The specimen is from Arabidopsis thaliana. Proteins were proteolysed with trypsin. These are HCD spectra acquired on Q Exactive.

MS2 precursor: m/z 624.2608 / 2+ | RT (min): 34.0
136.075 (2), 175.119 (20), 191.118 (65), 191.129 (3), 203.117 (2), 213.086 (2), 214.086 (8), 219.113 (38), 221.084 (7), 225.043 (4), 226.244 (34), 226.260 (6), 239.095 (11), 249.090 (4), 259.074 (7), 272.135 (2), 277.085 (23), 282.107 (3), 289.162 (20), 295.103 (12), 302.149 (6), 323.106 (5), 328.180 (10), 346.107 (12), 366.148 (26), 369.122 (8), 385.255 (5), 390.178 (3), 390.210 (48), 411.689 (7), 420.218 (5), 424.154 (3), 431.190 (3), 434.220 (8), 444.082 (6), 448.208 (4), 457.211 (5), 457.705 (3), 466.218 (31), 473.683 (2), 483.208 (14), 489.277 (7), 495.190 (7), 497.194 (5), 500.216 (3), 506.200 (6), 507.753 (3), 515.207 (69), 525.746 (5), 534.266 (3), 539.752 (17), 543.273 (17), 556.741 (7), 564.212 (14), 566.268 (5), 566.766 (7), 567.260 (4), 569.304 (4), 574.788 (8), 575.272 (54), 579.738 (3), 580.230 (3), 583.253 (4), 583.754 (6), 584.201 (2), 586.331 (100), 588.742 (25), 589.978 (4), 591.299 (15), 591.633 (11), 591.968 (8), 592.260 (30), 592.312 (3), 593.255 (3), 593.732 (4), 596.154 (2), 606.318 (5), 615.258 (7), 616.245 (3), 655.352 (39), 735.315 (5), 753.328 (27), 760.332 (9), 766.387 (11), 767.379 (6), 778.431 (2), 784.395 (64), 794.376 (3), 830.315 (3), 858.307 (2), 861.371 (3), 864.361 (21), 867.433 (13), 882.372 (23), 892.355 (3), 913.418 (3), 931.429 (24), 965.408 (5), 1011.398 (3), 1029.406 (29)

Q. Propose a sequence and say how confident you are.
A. AFM[Oxidation]ES[Phospho]PVTNR [0.99]

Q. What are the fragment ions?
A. y1 = 175.119 | a2 = 191.118 | b2 = 219.113 | internal-M[Oxidation]E-CO = 249.090 | internal-M[Oxidation]E-H2O = 259.074 | y2-NH3 = 272.135 | internal-M[Oxidation]E = 277.085 | y2 = 289.162 | b3-CH4SO = 302.149 | y6-H3PO4++ = 328.180 | b3 = 366.148 | y3 = 390.210 | internal-FM[Oxidation]E = 424.154 | b4-CH4SO = 431.190 | internal-M[Oxidation]ES[Phospho] = 444.082 | y8-H3PO4++ = 466.218 | y8-CH4SO++ = 483.208 | y4 = 489.277 | b4 = 495.190 | y8-H2O++ = 506.200 | y8++ = 515.207 | y9-H3PO4++ = 539.752 | y9-CH4SO++ = 556.741 | b5-H3PO4 = 564.212 | y5-NH3 = 569.304 | precursor-H3PO4++ = 575.272 | y9-H2O++ = 579.738 | y9-NH3++ = 580.230 | y5 = 586.331 | y9++ = 588.742 | precursor-CH4SO++ = 592.260 | precursor-H2O++ = 615.258 | y6-H3PO4 = 655.352 | y6-H2O = 735.315 | y6 = 753.328 | b7-H3PO4 = 760.332 | y7-H3PO4 = 784.395 | a7 = 830.315 | b7 = 858.307 | y7-H2O = 864.361 | y7 = 882.372 | y8-H3PO4 = 931.429 | y8-CH4SO = 965.408 | y8-H2O = 1011.398 | y8 = 1029.406

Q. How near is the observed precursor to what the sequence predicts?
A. Computed m/z 624.2599, giving +1.4 ppm error.